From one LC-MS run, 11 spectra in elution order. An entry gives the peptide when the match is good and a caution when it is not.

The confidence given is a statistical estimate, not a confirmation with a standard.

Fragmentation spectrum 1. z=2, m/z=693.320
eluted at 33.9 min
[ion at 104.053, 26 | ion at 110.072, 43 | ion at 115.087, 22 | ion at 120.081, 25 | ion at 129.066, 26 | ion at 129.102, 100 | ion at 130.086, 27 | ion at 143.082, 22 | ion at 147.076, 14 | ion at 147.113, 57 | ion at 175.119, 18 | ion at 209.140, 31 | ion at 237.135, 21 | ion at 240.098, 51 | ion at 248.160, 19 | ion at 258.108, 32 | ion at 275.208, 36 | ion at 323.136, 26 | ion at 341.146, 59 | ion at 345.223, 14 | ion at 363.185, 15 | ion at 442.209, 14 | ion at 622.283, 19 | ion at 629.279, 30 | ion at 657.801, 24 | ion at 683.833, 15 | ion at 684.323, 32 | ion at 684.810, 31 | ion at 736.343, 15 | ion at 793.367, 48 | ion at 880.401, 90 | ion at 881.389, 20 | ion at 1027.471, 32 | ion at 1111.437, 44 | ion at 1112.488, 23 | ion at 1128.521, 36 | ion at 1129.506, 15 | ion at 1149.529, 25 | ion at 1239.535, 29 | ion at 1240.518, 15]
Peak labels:
| m/z | ion |
|---|---|
| 104.053 | M immonium |
| 115.087 | a2 |
| 129.102 | y1-H2O |
| 130.086 | y1-NH3 |
| 143.082 | b2 |
| 147.113 | y1 |
| 240.098 | AGE-H2O internal |
| 258.108 | AGE internal |
| 275.208 | y2 |
| 622.283 | y11^2 |
| 657.801 | y12^2 |
| 684.323 | parent-H2O^2 |
| 684.810 | parent-NH3^2 |
| 1111.437 | b11 |
| 1239.535 | b12 |
Leading candidate: AAMDNSEIAGEKK, carrying a sodium ion in place of a proton (+21.982 Da) at an undetermined site - 0.40

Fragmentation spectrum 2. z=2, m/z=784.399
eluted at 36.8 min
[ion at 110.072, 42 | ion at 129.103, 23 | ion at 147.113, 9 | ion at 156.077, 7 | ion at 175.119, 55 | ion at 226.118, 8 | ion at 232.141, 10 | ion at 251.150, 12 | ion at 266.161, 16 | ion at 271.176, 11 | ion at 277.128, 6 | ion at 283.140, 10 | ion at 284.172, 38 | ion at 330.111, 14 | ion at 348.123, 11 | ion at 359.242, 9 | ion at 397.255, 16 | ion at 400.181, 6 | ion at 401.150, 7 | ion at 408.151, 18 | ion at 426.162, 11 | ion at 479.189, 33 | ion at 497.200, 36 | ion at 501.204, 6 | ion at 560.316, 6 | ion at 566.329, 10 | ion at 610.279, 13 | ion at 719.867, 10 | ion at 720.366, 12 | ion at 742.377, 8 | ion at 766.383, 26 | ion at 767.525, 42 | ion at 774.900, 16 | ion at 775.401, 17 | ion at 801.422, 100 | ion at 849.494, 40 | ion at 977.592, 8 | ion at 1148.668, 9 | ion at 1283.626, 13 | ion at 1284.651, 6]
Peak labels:
| m/z | ion |
|---|---|
| 110.072 | H immonium |
| 129.103 | y1-H2O |
| 147.113 | y1 |
| 266.161 | y2-H2O |
| 283.140 | PAN internal |
| 284.172 | y2 |
| 330.111 | b3-H2O |
| 348.123 | b3 |
| 397.255 | y3 |
| 401.150 | b4-H2O |
| 566.329 | PANAVL internal |
| 719.867 | y14^2 |
| 720.366 | y14^2 13C |
| 775.401 | parent-H2O^2 |
| 849.494 | y8 |
| 977.592 | y9 |
Leading candidate: ESMAGN[Deamidated]KPANAVLHK - 0.85; or ESMAGNKPANAVLHK isolated at M+1 - 0.10
The 1 Da shift has two readings: isotope or deamidation.
Formula: C66H110N20O22S; Matched intensity: 38%; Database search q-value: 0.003

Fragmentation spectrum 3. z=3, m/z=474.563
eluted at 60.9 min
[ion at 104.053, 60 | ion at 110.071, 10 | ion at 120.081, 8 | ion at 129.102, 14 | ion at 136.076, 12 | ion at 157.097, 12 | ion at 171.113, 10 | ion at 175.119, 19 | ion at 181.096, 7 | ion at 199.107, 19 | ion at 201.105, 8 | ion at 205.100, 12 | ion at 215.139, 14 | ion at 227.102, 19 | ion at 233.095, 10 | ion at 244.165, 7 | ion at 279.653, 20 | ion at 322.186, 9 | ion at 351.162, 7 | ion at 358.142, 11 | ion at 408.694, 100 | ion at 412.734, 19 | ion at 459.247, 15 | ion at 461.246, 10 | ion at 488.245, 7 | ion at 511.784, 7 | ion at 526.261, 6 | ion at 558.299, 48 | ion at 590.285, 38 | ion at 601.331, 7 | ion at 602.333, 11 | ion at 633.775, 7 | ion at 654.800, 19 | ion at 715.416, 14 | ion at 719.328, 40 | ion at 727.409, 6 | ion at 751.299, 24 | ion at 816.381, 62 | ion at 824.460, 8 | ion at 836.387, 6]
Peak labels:
| m/z | ion |
|---|---|
| 110.071 | H immonium |
| 136.076 | Y immonium |
| 171.113 | b2 |
| 175.119 | y1 |
| 279.653 | y5^2 |
| 461.246 | y4 |
| 558.299 | y5 |
| 654.800 | y11^2 |
| 751.299 | b6 |
Leading candidate: LGYEEHIPGQTR plus a sodium ion in place of a proton (+21.982 Da), site not determined - 0.90

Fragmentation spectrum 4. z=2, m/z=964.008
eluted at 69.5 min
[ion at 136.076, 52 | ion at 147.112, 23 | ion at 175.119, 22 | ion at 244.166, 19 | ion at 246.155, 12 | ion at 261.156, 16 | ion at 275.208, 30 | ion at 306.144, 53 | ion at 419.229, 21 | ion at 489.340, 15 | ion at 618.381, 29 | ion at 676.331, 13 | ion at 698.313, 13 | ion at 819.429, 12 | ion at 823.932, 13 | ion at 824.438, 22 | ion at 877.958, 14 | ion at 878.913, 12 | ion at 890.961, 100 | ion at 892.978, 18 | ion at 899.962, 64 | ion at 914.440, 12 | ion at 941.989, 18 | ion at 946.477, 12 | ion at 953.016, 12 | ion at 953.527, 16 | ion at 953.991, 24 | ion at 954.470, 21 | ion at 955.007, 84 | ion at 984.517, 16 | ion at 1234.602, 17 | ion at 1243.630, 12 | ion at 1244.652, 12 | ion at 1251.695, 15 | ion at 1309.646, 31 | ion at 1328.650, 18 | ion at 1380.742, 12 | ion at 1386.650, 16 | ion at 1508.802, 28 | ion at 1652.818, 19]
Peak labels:
| m/z | ion |
|---|---|
| 136.076 | Y immonium |
| 147.112 | y1 |
| 275.208 | y2 |
| 306.144 | b3 |
| 419.229 | b4 |
| 489.340 | y4 |
| 618.381 | y5 |
| 698.313 | b6 |
| 890.961 | b16^2 |
| 892.978 | y15^2 |
| 955.007 | parent-H2O^2 |
| 1309.646 | b12 |
| 1380.742 | y12 |
| 1508.802 | y13 |
| 1652.818 | b15 |
Leading candidate: AAYLQETGKPLDETLKK plus a sodium ion in place of a proton (+21.982 Da), site not determined - 0.90
Protein match: Annexin A1 (ANXA1, P04083); Protein positions: 82-98

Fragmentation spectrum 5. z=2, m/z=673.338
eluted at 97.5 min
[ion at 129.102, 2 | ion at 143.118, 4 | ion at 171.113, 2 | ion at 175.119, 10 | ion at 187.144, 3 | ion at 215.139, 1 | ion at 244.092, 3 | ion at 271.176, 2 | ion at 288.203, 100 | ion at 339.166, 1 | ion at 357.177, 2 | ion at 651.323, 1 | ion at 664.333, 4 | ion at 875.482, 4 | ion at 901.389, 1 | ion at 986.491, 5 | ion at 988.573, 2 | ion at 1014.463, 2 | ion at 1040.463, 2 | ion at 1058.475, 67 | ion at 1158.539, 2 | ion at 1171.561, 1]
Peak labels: none made
Leading candidate: no peptide assigned

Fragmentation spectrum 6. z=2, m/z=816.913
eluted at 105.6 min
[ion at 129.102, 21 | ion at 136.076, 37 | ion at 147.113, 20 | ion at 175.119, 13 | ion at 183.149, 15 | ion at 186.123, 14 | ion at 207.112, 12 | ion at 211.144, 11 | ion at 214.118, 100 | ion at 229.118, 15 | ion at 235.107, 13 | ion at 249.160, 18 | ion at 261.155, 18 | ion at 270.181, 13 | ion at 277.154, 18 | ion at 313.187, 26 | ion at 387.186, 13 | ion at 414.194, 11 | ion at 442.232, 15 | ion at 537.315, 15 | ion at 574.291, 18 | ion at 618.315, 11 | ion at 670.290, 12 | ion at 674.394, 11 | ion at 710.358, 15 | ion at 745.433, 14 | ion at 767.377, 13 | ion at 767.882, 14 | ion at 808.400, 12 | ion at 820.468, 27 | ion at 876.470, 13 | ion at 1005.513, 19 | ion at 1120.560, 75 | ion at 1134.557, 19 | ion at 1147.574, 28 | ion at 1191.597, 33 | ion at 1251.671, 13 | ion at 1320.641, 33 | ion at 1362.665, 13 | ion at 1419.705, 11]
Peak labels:
| m/z | ion |
|---|---|
| 129.102 | y1-H2O |
| 147.113 | y1 |
| 186.123 | a2 |
| 214.118 | b2 |
| 229.118 | VE internal |
| 261.155 | y3 |
| 313.187 | b3 |
| 442.232 | b4 |
| 710.358 | y14^2 |
| 767.377 | y15^2 |
| 767.882 | y15^2 13C |
| 808.400 | parent-NH3^2 |
| 1120.560 | y11 |
| 1191.597 | y12 |
| 1320.641 | y13 |
| 1419.705 | y14 |
Leading candidate: VNVEAPDVNLEGLGGK + a sodium ion in place of a proton (+21.982 Da) (site open) - 0.40

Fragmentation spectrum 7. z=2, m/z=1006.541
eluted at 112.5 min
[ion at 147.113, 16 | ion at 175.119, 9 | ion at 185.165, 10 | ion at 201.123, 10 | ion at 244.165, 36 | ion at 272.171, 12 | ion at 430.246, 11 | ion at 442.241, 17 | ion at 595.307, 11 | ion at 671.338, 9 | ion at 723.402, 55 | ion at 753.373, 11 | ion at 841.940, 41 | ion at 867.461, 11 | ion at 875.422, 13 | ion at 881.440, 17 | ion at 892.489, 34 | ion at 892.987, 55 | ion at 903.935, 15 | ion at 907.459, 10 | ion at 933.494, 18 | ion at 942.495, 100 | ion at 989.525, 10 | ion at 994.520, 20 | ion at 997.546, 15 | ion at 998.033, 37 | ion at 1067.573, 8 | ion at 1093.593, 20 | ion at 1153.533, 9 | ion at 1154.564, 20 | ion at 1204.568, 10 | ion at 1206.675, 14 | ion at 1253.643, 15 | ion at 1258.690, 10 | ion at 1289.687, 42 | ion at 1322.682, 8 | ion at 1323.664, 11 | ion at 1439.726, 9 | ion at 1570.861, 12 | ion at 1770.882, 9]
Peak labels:
| m/z | ion |
|---|---|
| 147.113 | y1 |
| 201.123 | a2 |
| 442.241 | b4 |
| 723.402 | y6 |
| 867.461 | b9 |
| 892.489 | y17^2 |
| 892.987 | y17^2 13C |
| 933.494 | b18^2 |
| 997.546 | parent-H2O^2 |
| 998.033 | parent-NH3^2 |
| 1289.687 | b13 |
| 1570.861 | y15 |
Leading candidate: VEGRPGASLPPLDLQALEK + a sodium ion in place of a proton (+21.982 Da) (site open) - 0.40

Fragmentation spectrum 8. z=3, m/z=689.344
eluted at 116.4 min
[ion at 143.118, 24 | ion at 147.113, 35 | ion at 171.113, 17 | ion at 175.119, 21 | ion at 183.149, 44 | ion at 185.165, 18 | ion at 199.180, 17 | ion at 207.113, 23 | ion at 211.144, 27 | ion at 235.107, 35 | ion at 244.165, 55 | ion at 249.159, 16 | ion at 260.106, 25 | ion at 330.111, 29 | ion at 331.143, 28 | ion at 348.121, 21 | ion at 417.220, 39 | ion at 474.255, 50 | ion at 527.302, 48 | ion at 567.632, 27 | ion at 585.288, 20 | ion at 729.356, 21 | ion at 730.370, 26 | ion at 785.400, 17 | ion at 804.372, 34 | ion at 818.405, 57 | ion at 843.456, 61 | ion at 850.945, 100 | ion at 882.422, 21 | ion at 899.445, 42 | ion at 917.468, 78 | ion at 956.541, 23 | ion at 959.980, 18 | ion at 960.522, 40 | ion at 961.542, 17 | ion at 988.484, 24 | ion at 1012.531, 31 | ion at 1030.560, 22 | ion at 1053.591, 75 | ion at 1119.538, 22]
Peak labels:
| m/z | ion |
|---|---|
| 147.113 | y1 |
| 207.113 | a2 |
| 235.107 | b2 |
| 244.165 | y2 |
| 567.632 | y16^3 |
| 850.945 | y16^2 |
| 917.468 | y8-H2O |
| 959.980 | y18^2 |
Leading candidate: FSMPSLKGEGPEVDVNLPK plus a sodium ion in place of a proton (+21.982 Da), site not determined - 0.40

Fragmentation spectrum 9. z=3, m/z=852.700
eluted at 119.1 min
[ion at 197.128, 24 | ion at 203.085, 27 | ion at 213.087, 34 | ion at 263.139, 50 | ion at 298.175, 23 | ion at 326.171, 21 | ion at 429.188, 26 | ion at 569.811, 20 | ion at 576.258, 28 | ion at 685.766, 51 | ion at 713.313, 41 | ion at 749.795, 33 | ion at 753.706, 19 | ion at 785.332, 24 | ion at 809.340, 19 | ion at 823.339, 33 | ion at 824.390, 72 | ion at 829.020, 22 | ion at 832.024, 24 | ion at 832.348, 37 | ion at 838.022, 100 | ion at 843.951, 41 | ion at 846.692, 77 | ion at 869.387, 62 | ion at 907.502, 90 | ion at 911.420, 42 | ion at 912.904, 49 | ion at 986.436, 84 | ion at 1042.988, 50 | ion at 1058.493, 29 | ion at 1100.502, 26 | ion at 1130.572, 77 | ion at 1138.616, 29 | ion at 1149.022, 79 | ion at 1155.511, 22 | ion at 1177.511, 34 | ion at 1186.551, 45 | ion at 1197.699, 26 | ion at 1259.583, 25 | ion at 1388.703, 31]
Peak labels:
| m/z | ion |
|---|---|
| 203.085 | b2 |
| 685.766 | b12^2 |
| 749.795 | b13^2 |
| 823.339 | b14^2 |
| 824.390 | y8 |
| 829.020 | y22^3 |
| 846.692 | parent-H2O^3 |
| 911.420 | y9 |
| 1058.493 | y10 |
| 1177.511 | y21^2 |
| 1186.551 | y11 |
Leading candidate: AMTDTFTLQAHDQFSPFSSSSGR, carrying a potassium ion in place of a proton (+37.956 Da) at an undetermined site - 0.40

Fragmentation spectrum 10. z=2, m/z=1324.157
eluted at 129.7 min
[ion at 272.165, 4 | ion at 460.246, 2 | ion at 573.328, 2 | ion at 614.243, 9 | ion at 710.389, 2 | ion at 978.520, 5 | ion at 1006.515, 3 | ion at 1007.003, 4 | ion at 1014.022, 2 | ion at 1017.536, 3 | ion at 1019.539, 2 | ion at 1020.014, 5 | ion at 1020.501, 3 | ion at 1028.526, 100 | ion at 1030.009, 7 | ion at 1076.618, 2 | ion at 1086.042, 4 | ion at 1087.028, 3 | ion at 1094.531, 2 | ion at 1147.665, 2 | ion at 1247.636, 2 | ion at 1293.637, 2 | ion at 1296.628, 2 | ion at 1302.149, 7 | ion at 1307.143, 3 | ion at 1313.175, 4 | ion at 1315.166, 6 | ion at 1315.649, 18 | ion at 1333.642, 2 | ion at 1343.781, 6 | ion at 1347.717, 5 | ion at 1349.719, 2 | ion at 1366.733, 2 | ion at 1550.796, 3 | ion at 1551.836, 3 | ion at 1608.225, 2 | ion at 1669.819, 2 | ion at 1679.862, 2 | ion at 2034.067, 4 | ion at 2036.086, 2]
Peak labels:
| m/z | ion |
|---|---|
| 460.246 | y4 |
| 573.328 | y5 |
| 614.243 | b5 |
| 710.389 | y6 |
| 1017.536 | y19^2 |
| 1076.618 | y10 |
| 1094.531 | b20^2 |
| 1147.665 | y11 |
| 1315.166 | parent-H2O^2 |
| 1315.649 | parent-NH3^2 |
| 1343.781 | y13 |
| 2034.067 | y19 |
Leading candidate: IYAEDPSNNFMPVAGPLVHLSTPR with a sodium ion in place of a proton (+21.982 Da) (unlocalised) - 0.40

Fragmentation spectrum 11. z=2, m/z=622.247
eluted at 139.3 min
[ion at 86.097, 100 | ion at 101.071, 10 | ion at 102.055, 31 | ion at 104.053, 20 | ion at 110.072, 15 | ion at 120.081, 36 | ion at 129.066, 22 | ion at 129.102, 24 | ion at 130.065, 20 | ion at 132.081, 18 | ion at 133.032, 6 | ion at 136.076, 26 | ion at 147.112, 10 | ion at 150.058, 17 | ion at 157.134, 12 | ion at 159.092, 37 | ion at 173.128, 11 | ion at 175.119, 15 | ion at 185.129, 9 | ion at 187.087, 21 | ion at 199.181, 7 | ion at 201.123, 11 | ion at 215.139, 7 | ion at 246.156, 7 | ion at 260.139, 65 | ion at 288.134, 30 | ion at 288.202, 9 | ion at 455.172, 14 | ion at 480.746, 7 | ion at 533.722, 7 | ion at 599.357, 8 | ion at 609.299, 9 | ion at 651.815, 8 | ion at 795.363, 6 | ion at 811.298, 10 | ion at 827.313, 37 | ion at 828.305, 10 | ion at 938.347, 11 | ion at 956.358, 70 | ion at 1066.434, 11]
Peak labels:
| m/z | ion |
|---|---|
| 102.055 | E immonium |
| 104.053 | M immonium |
| 150.058 | y1 |
| 159.092 | W immonium |
| 260.139 | a2 |
| 288.134 | b2 |
| 811.298 | b6 |
| 827.313 | y6 |
| 938.347 | y7-H2O |
| 956.358 | y7 |
Leading candidate: TWEGWEPWM plus a sodium ion in place of a proton (+21.982 Da), site not determined - 0.90

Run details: The study covers Homo sapiens and Mus musculus. The digestion used trypsin. The measurements were made on Q Exactive.